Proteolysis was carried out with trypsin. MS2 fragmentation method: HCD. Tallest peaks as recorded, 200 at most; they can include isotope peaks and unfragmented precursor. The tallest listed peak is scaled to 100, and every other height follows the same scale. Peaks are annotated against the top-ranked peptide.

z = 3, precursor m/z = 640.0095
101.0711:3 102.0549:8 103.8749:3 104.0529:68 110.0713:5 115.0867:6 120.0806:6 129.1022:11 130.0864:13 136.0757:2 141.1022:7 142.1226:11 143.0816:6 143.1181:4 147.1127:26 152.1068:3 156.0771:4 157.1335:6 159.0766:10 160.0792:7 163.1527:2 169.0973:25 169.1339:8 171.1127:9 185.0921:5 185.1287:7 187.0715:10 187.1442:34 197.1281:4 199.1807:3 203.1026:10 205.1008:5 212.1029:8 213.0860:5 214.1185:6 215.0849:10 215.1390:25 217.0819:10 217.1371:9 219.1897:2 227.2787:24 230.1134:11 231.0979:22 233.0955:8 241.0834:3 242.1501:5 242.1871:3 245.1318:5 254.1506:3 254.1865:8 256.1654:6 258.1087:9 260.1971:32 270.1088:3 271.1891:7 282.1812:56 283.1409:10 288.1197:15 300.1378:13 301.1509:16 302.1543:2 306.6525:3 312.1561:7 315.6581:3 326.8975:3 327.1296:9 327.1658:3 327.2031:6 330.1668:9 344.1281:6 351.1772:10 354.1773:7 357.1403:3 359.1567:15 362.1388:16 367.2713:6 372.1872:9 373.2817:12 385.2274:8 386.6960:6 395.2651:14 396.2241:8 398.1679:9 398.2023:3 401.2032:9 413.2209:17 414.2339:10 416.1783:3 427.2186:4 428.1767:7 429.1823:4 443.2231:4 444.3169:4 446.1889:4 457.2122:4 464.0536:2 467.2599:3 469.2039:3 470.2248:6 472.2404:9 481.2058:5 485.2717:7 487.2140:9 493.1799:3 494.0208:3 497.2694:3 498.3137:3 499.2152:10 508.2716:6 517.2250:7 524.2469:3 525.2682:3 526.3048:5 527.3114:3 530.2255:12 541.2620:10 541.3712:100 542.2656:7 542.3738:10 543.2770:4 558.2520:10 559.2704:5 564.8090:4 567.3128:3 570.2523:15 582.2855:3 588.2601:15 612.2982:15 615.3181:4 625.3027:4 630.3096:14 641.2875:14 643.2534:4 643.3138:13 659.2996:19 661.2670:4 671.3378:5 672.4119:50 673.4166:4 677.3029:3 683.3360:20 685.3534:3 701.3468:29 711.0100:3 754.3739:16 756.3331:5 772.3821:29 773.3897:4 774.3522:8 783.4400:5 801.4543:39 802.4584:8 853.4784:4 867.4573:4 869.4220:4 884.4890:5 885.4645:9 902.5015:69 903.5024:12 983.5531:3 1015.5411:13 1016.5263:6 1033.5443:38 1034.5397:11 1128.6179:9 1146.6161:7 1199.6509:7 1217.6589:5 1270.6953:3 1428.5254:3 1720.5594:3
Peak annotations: 102.0549 [imm(E)]; 104.0529 [imm(M)]; 115.0867 [internal-AA-CO]; 129.1022 [y1-H2O+]; 130.0864 [y1-NH3+]; 141.1022 [internal-PA-CO]; 143.0816 [internal-AA]; 147.1127 [y1+]; 157.1335 [internal-AL-CO]; 159.0766 [internal-AS]; 169.0973 [internal-PA]; 185.1287 [internal-AL]; 187.0715 [internal-DA]; 187.1442 [y3++]; 197.1281 [b2-H2O+]; 203.1026 [internal-TE-CO]; 205.1008 [internal-MT-CO]; 212.1029 [internal-AAS-H2O]; 213.0860 [internal-TE-H2O]; 214.1185 [internal-AAA]; 215.0849 [internal-MT-H2O]; 215.1390 [b2+]; 217.0819 [internal-TD]; 217.1371 [internal-LM-CO]; 230.1134 [internal-AAS]; 231.0979 [internal-TE]; 233.0955 [internal-MT]; 242.1871 [y2-H2O+]; 245.1318 [internal-LM]; 256.1654 [internal-AAL]; 258.1087 [internal-DAA]; 260.1971 [y2+]; 270.1088 [internal-TDA-H2O]; 271.1891 [y5++]; 282.1812 [internal-PAI]; 288.1197 [internal-TDA]; 300.1378 [internal-MPA]; 301.1509 [internal-AASA]; 302.1543 [internal-AASA isotope]; 312.1561 [b3-H2O+]; 327.2031 [internal-AAAL]; 330.1668 [b3+]; 344.1281 [internal-MTE-H2O]; 359.1567 [internal-TDAA]; 362.1388 [internal-MTE]; 373.2817 [y3+]; 395.2651 [internal-PAII]; 401.2032 [b4+]; 413.2209 [internal-MPAI]; 429.1823 [internal-EMPA]; 444.3169 [y4+]; 472.2404 [b5+]; 493.1799 [internal-MTEM]; 508.2716 [y9-H2O++]; 541.2620 [b6-H2O+]; 541.3712 [y5+]; 542.2656 [b6-H2O+ isotope]; 542.3738 [y5+ isotope]; 559.2704 [b6+]; 564.8090 [y10-H2O++]; 612.2982 [b7-H2O+]; 630.3096 [b7+]; 672.4119 [y6+]; 673.4166 [y6+ isotope]; 683.3360 [b8-H2O+]; 701.3468 [b8+]; 754.3739 [b9-H2O+]; 772.3821 [b9+]; 773.3897 [b9+ isotope]; 783.4400 [y7-H2O+]; 801.4543 [y7+]; 802.4584 [y7+ isotope]; 867.4573 [b10-H2O+]; 884.4890 [y8-H2O+]; 885.4645 [b10+]; 902.5015 [y8+]; 903.5024 [y8+ isotope]; 1015.5411 [y9-H2O+]; 1033.5443 [y9+]; 1034.5397 [y9+ isotope]; 1128.6179 [y10-H2O+]; 1146.6161 [y10+]; 1199.6509 [y11-H2O+]; 1217.6589 [y11+]; 1270.6953 [y12-H2O+]
Candidate: ITDAASAAALMTEMPAIIK [99%]
Elemental formula: C83H144N20O27S2; Calculated monoisotopic mass: 1916.9951 Da; Precursor mass error: +6.0 ppm; Measured neutral mass: 1917.007 Da; Stretches of unproven order: I1-T2